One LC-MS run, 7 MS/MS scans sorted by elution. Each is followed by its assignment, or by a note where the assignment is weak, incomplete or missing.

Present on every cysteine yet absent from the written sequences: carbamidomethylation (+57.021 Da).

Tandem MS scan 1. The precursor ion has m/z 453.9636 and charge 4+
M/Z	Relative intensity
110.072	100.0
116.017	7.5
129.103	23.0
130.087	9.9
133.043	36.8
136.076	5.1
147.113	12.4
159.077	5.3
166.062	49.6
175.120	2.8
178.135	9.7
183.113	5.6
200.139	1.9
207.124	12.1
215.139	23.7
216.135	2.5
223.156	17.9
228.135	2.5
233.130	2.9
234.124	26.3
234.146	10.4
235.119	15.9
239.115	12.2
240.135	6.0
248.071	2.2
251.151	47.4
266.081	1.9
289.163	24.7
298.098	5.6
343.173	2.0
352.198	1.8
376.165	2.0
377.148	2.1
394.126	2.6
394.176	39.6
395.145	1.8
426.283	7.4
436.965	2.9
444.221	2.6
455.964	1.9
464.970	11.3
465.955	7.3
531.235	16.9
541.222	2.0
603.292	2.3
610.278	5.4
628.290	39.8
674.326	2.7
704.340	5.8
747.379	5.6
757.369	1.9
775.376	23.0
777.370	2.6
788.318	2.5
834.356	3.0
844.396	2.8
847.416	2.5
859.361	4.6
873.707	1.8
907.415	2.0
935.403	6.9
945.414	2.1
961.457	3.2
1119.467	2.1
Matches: {"IHTGERPYACPHCSK": "near certain, 99%"}
Chemical formula: C76H117N25O23S2
Precursor mass error: +3.2 ppm
Matched intensity: 62%
Protein: Zinc finger protein 358 (ZNF358, Q9NW07)
Organism: Homo sapiens
Order not shown by the fragments: I1-H2, G4-R6, P7-Y8
What each peak is: H immonium = 110.07; b2 = 251.15; y5 = 628.29; y3 = 394.18; C(cam) immonium = 133.04; y1-H2O = 129.10; a2 = 223.16; y4 = 531.24; PH internal = 235.12; y1 = 147.11; HT internal = 239.12; PH-CO internal = 207.12; y2 = 234.15; y1-NH3 = 130.09; HC internal = 298.10; y5-H2O = 610.28; TG internal = 159.08; Y immonium = 136.08; y7 = 859.36; TGER internal = 444.22; y2-H2O = 216.14; y6 = 788.32; CS internal = 248.07; y3-NH3 = 377.15; y9 = 1119.47; y3-H2O = 376.17; GER internal = 343.17; b3 = 352.20

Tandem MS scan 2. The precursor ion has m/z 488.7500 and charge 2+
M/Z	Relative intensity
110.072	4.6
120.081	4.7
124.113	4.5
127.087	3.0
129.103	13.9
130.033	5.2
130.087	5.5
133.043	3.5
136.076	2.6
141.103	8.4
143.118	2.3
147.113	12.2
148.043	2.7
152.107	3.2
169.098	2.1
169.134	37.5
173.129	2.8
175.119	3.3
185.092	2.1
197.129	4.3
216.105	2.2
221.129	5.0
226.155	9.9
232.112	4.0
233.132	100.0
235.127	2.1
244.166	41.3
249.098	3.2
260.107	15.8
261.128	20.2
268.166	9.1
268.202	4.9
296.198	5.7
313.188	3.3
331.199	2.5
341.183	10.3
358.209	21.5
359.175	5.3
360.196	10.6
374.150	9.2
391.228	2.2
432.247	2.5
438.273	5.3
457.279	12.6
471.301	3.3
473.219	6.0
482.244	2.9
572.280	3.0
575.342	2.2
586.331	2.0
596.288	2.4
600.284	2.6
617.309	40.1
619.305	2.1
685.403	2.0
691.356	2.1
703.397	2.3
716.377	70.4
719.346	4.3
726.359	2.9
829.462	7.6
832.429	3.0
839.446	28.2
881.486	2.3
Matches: {"M[+15.9949]IVCVNPK": "very likely, 90%"}
Chemical formula: C41H73N11O12S2
Precursor mass error: -2.8 ppm
Matched intensity: 69%
Protein: Kinesin-like protein KIF23 (KIF23, Q02241)
Organism: Homo sapiens
Order not shown by the fragments: none
What each peak is: a2 = 233.13; y6 = 716.38; y2 = 244.17; y5 = 617.31; y3 = 358.21; b2 = 261.13; VC internal = 260.11; y1-H2O = 129.10; y4 = 457.28; y1 = 147.11; b3 = 360.20; y3-NH3 = 341.18; y2-H2O = 226.16; CVN internal = 374.15; y7 = 829.46; VCVN internal = 473.22; b3-CH4SO = 296.20; y1-NH3 = 130.09; VCV internal = 359.18; b2-CH4SO = 197.13; VC-CO internal = 232.11; C(cam) immonium = 133.04; y5-NH3 = 600.28

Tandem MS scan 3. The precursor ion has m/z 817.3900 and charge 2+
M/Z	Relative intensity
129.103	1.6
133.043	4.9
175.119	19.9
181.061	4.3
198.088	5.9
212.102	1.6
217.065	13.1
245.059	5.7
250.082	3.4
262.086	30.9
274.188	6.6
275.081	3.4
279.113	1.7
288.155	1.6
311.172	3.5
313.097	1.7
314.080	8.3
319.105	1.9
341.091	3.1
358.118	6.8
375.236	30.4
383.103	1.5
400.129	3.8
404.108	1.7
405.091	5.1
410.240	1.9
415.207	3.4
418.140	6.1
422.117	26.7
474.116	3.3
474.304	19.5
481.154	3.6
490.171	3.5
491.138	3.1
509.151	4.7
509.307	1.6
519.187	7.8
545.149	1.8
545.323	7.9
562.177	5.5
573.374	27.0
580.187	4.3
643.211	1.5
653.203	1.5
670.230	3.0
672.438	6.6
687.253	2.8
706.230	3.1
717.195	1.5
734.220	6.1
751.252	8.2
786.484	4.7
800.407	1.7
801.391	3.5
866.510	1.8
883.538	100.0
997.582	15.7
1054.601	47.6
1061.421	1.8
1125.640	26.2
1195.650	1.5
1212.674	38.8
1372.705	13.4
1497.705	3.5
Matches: {"M[+15.9949]NCSAGNPNVVVTVR": "very likely, 90%"}
Chemical formula: C65H112N22O23S2
Precursor mass error: -3.5 ppm
Matched intensity: 84%
Protein: Pseudouridylate synthase PUS7L (PUS7L, Q9H0K6)
Organism: Homo sapiens
Order not shown by the fragments: M1-N2
What each peak is: y8 = 883.54; y10 = 1054.60; y12 = 1212.67; b2 = 262.09; y3 = 375.24; y5 = 573.37; b3 = 422.12; y11 = 1125.64; y1 = 175.12; y4 = 474.30; y9 = 997.58; y13 = 1372.71; b7 = 751.25; b3-CH4SO = 358.12; y6 = 672.44; y2 = 274.19; b7-NH3 = 734.22; b2-CH4SO = 198.09; b2-NH3 = 245.06; b5-H2O = 562.18; b3-NH3 = 405.09; C(cam) immonium = 133.04; b4 = 509.15; y7 = 786.48; b5 = 580.19; a4 = 481.15; PNV internal = 311.17; NC internal = 275.08; b4-H2O = 491.14; b7-CH4SO = 687.25; PNVV internal = 410.24; CSA internal = 319.11; y8-NH3 = 866.51; b10 = 1061.42; b3-H2O = 404.11; PNVVV internal = 509.31; NP internal = 212.10; y12-NH3 = 1195.65

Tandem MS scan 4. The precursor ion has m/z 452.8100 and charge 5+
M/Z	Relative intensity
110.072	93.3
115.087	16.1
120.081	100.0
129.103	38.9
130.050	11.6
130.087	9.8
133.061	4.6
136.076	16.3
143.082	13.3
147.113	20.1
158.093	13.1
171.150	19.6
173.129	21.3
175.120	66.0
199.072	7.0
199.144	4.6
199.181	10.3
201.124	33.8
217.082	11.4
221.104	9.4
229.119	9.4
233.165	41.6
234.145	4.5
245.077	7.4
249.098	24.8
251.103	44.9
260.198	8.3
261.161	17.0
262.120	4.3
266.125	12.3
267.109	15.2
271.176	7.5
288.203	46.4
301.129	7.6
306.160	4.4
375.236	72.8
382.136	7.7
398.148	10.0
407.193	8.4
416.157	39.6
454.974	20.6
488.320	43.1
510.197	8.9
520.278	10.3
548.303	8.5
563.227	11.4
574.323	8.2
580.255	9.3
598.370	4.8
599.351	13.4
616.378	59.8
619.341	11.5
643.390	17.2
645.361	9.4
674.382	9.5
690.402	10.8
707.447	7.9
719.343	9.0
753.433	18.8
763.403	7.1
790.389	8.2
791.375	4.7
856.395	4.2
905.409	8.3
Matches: {"DYHFKVDNDEN[+0.9840]EHQLSLR": "toss-up, 50%", "DYHFKVDN[+0.9840]DENEHQLSLR": "toss-up, 40%"}
Protein: Nucleophosmin (NPM1, P06748)
Organism: Homo sapiens
What each peak is, taking the likeliest candidate: F immonium = 120.08; H immonium = 110.07; y3 = 375.24; y1 = 175.12; y5 = 616.38; y2 = 288.20; a2 = 251.10; y4 = 488.32; b3 = 416.16; LS internal = 201.12; EH-H2O internal = 249.10; LS-CO internal = 173.13; y6 = 753.43; Y immonium = 136.08; EH internal = 267.11; y5-NH3 = 599.35; y1-NH3 = 158.09; HQ internal = 266.13; DE-CO internal = 217.08; b4 = 563.23; b3-H2O = 398.15; N[+0.9840]EHQ internal = 510.20; b7 = 905.41; b6 = 790.39; N[+0.9840]EH internal = 382.14; YH internal = 301.13; y2-NH3 = 271.18; DE internal = 245.08; y5-H2O = 598.37

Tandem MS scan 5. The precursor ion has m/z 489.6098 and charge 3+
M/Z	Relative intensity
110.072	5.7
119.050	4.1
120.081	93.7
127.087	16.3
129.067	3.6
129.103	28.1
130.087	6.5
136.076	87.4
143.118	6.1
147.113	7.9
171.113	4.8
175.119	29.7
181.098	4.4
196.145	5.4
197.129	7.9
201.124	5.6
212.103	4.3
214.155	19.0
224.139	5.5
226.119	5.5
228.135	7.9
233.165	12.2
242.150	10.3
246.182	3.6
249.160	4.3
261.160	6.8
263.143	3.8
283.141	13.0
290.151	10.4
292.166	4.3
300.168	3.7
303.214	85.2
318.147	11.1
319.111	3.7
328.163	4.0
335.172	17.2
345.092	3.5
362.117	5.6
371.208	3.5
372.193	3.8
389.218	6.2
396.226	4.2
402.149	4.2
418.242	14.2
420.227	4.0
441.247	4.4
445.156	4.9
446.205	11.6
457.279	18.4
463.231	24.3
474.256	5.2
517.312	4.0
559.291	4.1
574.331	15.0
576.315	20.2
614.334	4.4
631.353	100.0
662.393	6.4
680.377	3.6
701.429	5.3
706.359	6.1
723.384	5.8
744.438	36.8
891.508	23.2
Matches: {"[+43.0058]-YKQIFLGGVDKR": "near certain, 99%"}
Chemical formula: C67H107N19O18
Precursor mass error: +2.3 ppm
Matched intensity: 73%
Protein: ADP/ATP translocase 2 (SLC25A5, P05141)
Organism: Homo sapiens
Order not shown by the fragments: Y1-K2
What each peak is: y6 = 631.35; F immonium = 120.08; Y immonium = 136.08; y2 = 303.21; y7 = 744.44; y1 = 175.12; b3 = 463.23; y8 = 891.51; b4 = 576.32; QI-CO internal = 214.16; b2 = 335.17; y5 = 574.33; y3 = 418.24; IF-CO internal = 233.17; b3-NH3 = 446.21; b2-NH3 = 318.15; QI internal = 242.15; LGG internal = 228.14; IF internal = 261.16; QIF internal = 389.22; LG-CO internal = 143.12; b5-NH3 = 706.36; b5 = 723.38; LG internal = 171.11; b4-NH3 = 559.29; y4 = 517.31

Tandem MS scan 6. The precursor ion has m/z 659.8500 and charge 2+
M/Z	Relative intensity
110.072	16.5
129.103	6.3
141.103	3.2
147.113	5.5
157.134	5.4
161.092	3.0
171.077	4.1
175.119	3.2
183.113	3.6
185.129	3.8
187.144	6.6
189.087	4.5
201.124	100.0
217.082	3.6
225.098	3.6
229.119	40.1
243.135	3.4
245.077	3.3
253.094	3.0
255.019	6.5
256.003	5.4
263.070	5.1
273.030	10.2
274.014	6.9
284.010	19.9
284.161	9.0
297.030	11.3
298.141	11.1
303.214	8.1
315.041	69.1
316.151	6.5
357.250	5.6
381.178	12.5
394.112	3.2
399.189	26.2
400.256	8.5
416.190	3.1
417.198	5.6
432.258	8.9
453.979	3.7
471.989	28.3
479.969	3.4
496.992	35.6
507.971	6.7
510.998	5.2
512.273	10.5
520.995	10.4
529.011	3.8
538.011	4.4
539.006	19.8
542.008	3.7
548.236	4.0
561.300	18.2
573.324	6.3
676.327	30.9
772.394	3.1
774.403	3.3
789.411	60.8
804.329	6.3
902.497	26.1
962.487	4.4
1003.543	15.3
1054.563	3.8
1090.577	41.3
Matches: {"DISTILDEERK": "near certain, 99%"}
Chemical formula: C55H95N15O22
Precursor mass error: +5.9 ppm
Matched intensity: 53%
Protein: Remodeling and spacing factor 1 (RSF1, Q96T23)
Organism: Homo sapiens
Order not shown by the fragments: D1-I2
What each peak is: a2 = 201.12; y6 = 789.41; y9 = 1090.58; b2 = 229.12; y5 = 676.33; b4-H2O = 399.19; y7 = 902.50; y4 = 561.30; y8 = 1003.54; b3-H2O = 298.14; b5-H2O = 512.27; y3 = 432.26; y2 = 303.21; b3 = 316.15; y1-H2O = 129.10; b4 = 417.20; y1 = 147.11; ST internal = 189.09; ST-H2O internal = 171.08; DE-CO internal = 217.08; DE internal = 245.08; ST-CO internal = 161.09

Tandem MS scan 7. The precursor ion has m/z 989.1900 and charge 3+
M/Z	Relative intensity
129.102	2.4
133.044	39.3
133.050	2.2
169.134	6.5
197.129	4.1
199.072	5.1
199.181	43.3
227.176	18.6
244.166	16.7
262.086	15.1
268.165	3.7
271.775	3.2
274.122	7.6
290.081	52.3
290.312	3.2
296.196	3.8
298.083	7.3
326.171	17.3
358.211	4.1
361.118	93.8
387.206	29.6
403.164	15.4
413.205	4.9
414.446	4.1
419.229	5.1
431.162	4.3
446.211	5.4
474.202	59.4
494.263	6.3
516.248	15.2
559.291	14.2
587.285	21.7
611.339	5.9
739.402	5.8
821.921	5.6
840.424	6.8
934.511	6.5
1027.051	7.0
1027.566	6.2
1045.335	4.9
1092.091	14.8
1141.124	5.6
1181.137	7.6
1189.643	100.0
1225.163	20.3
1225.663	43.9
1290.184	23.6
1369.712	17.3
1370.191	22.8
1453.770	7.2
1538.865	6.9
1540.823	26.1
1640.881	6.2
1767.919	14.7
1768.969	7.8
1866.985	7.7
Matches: {"ILCEAPVESVVQVSGTVISRPAGQENPK selected as M+1": "very likely, 90%"}
Chemical formula: C127H214N36O43S
Matched intensity: 82%
Protein: Aspartate--tRNA ligase, mitochondrial (DARS2, Q6PI48)
Organism: Homo sapiens
Order not shown by the fragments: V7-E8, S9-V10, Q12-V13, G15-R20, P21-E25, P27-K28
What each peak is: y23++ = 1189.64; CEA internal = 361.12; LCEA internal = 474.20; CE internal = 290.08; y24++ M+1 = 1225.66; a2 = 199.18; C(cam) immonium = 133.04; b3 = 387.21; y15 = 1540.82; b5 = 587.29; y24++ = 1225.16; b2 = 227.18; PVE internal = 326.17; y26++ = 1369.71; y2 = 244.17; LCE internal = 403.16; b4 = 516.25; CE-CO internal = 262.09; y17 = 1767.92; a5 = 559.29; y18 = 1866.99; y23-NH3++ = 1181.14; LC internal = 274.12; y14 = 1453.77; y20++ = 1027.05; y8 = 840.42; PV-CO internal = 169.13; PVESVV internal = 611.34; y22++ = 1141.12; PVES internal = 413.21; PV internal = 197.13; y3 = 358.21; APV internal = 268.17; y1-H2O = 129.10

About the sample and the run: Sample origin: Homo sapiens. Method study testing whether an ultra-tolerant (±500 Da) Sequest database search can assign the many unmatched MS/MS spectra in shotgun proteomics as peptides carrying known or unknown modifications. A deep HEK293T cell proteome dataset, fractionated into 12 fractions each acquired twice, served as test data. Recorded for this sample: strain: HEK293T; material: cells; method: Q Exactive, data-dependent MS/MS. The enzyme used for digestion was trypsin. Peptides were fragmented with HCD.